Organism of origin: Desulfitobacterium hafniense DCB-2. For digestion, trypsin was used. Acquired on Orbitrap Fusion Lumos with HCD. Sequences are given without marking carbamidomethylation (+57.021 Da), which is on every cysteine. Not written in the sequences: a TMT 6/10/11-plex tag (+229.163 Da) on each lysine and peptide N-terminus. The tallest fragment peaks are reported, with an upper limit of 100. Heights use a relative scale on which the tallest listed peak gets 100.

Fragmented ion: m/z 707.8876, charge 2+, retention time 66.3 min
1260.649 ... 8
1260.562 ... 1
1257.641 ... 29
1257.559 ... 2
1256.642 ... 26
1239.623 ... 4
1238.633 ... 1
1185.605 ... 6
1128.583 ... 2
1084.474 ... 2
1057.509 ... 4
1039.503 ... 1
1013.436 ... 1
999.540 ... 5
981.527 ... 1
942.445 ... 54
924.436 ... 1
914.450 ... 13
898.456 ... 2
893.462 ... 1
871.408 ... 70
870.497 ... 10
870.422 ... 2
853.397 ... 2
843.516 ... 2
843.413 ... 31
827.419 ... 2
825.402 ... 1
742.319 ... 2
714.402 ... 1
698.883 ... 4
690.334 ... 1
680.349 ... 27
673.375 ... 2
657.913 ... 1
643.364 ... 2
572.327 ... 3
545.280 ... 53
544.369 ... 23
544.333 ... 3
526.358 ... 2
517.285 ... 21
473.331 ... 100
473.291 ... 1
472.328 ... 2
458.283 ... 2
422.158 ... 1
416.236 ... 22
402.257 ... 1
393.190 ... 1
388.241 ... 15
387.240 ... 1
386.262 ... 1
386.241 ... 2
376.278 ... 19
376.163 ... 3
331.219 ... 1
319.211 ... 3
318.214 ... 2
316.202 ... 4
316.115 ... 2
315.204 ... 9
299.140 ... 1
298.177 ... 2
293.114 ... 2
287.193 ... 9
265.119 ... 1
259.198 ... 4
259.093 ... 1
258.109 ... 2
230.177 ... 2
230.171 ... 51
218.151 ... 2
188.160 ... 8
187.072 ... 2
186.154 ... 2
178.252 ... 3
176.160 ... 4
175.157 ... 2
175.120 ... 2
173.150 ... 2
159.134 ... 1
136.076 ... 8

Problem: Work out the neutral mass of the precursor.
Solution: Evaluating 2 × (m/z − 1.00728) gives 1413.761 Da.

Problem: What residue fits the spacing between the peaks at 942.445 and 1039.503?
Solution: That is a gap of 97.058, so it matches proline (P) (residue mass 97.053).

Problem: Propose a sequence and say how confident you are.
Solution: GEEYYAPK 99%

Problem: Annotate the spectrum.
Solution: Imm-Y = 136.08, cleaved tag = 230.17, internal EE = 259.09, a1 = 259.20, internal EY-CO = 265.12, b1 = 287.19, internal EY = 293.11, y1 = 376.28, a2 = 388.24, b2 = 416.24, internal EEY = 422.16, y2 = 473.33, a3 = 517.29, y3-H2O = 526.36, y3 = 544.37, b3 = 545.28, b4-H2O = 690.33, p-H2O++ = 698.88, a5 = 843.41, b5-H2O = 853.40, y5 = 870.50, b5 = 871.41, a6 = 914.45, b6-H2O = 924.44, b6 = 942.45, y6-H2O = 981.53, y6 = 999.54, b7 = 1039.50, y7 = 1128.58